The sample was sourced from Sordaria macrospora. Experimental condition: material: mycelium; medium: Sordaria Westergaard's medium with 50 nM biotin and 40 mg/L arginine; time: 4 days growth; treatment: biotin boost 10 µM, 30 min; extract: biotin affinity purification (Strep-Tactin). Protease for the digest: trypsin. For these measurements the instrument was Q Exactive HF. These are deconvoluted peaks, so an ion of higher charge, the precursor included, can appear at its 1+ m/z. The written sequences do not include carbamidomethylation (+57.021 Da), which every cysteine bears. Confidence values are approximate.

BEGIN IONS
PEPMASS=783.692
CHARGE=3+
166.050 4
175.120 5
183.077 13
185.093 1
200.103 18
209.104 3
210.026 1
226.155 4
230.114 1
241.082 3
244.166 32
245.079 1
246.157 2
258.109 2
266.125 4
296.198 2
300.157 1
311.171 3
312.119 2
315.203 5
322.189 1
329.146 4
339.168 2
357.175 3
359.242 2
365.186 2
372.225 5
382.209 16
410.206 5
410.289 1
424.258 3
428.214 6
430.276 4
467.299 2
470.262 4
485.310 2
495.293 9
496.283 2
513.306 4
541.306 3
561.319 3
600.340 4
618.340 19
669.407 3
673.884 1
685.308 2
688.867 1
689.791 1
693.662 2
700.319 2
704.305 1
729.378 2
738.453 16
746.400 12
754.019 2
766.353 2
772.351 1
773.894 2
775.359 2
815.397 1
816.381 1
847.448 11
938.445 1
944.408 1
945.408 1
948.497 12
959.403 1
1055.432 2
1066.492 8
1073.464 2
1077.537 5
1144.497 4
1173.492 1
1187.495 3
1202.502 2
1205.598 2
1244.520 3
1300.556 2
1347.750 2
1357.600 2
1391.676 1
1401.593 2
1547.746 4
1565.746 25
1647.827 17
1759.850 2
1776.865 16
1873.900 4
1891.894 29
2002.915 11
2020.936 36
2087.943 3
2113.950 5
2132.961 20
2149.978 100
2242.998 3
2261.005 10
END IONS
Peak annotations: 175.120 y1 | 246.157 y2 | 359.242 y3 | 430.276 y4 | 561.319 y5 | 618.340 y6 | 746.400 y7 | 847.448 y8 | 948.497 y9 | 1077.537 y10 | 1205.598 y11 | 773.894 y14²⁺ | 1647.827 y15 | 1776.865 y16 | 1891.894 y17 | 2020.936 y18 | 2149.978 y19 | 200.103 b2 | 329.146 b3 | 959.403 b8 | 1144.497 b10 | 1401.593 b12 | 729.378 y7-NH3 | 365.186 y7-NH3²⁺ | 1759.850 y16-NH3 | 1873.900 y17-H2O | 2002.915 y18-H2O | 2132.961 y19-NH3 | 1066.492 y19-H2O²⁺ | 2261.005 y20-NH3 | 183.077 b2-NH3 | 312.119 b3-NH3 | 230.114 TQ internal | 245.079 ED internal | 258.109 QE internal
Best candidate: AQEEDETRGQQETTQGMALAR
ID confidence: secure
Mods: none | Matched intensity: 62% | Bonds covered: 18 of 20 | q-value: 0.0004 | From protein: BTB domain-containing protein (SMACR_07310, A0A8S8ZHR1) | Protein's organism: Sordaria macrospora | Measured neutral mass: 2348.054 Da